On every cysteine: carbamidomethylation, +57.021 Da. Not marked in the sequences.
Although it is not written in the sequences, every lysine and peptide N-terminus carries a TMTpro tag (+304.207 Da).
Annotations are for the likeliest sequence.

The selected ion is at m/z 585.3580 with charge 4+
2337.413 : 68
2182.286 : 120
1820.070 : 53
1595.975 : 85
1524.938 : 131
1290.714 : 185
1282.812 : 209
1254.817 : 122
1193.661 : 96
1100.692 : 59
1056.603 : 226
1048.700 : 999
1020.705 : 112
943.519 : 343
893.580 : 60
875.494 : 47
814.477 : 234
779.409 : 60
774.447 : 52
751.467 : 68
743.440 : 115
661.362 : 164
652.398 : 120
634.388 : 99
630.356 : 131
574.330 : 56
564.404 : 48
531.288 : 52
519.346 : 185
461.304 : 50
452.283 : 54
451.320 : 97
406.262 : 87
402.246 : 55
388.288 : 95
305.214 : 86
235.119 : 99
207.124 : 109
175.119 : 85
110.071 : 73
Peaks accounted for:
imm. H	110.071
y1	175.119
internal PH-CO	207.124
internal PH	235.119
intact tag	305.214
y3	402.246
b1	406.262
b2	519.346
y4	531.288
y5	630.356
y6	743.440
y7	814.477
y8	943.519
a4	1020.705
b4	1048.700
y9	1056.603
y10	1193.661
a6	1254.817
b6	1282.812
y11	1290.714
b8	1524.938
b9	1595.975
y13	1820.070
Sequence: TLPKPHLEAIVENLR, 99%
Modifications: only the fixed ones | Molecular formula: C94[13C]14H182N24[15N]4O28 | Theoretical neutral mass: 2337.4029 Da | Precursor error: -0.0 ppm | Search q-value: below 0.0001 | Protein's organism: Mus musculus | Observed mass: 2337.403 Da | Residues whose order the peaks leave open: P3-K4, N13-L14
Another precursor seems to contribute: FVTVQTISGTGALR (3+, m/z 585.34): y6 574.330, b3 652.398, y7 661.362, b4 751.467, y8 774.447, y9 875.494

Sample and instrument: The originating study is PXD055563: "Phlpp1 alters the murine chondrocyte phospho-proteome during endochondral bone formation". Sample organism: Mus musculus. Experimental condition: material: chondrocytes; extract: total protein (unenriched); fraction: 05. The protease used was trypsin. Mass spectrometer: Orbitrap Fusion Lumos.